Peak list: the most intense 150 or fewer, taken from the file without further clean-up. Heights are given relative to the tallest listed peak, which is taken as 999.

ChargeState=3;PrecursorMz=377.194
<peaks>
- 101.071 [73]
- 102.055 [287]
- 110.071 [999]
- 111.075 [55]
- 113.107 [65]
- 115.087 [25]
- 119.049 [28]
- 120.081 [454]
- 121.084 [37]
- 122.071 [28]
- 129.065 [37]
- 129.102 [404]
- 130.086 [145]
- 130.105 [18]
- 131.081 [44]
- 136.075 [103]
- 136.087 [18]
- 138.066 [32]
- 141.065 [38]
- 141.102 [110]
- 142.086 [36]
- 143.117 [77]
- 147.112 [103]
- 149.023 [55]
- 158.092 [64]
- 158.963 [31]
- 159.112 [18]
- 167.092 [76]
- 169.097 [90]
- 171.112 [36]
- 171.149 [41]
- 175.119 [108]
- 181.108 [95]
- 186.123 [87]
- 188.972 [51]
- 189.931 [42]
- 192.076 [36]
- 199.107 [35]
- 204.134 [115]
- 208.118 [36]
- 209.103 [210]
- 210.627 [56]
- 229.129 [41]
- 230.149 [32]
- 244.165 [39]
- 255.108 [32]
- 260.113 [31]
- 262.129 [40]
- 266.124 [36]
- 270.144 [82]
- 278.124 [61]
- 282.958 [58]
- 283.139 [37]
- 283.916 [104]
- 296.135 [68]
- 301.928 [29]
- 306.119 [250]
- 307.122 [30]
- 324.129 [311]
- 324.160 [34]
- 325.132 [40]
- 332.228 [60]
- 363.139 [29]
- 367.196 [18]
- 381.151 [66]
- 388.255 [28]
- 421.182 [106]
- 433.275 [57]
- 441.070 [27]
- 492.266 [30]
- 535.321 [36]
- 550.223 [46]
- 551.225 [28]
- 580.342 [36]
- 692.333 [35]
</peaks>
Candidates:
* HADPEFTK(+57.02)K (prob. 75%)
Measured neutral mass: 1128.560 Da
Assigned peaks: 110.071 (imm H); 120.081 (imm F); 129.102 (y1-H2O); 324.129 (b3); 102.055 (imm E); 306.119 (b3-H2O); 209.103 (b2); 130.086 (y1-NH3); 421.182 (b4); 147.112 (y1); 181.108 (a2); 296.135 (a3); 332.228 (y2); 433.275 (y3); 111.075 (imm H isotope); 550.223 (b5); 325.132 (b3 isotope); 121.084 (imm F isotope); 580.342 (y4); 307.122 (b3-H2O isotope); 551.225 (b5 isotope); 130.105 (y1-H2O isotope)

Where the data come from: Sample organism: Rattus norvegicus. Digestion was done with trypsin.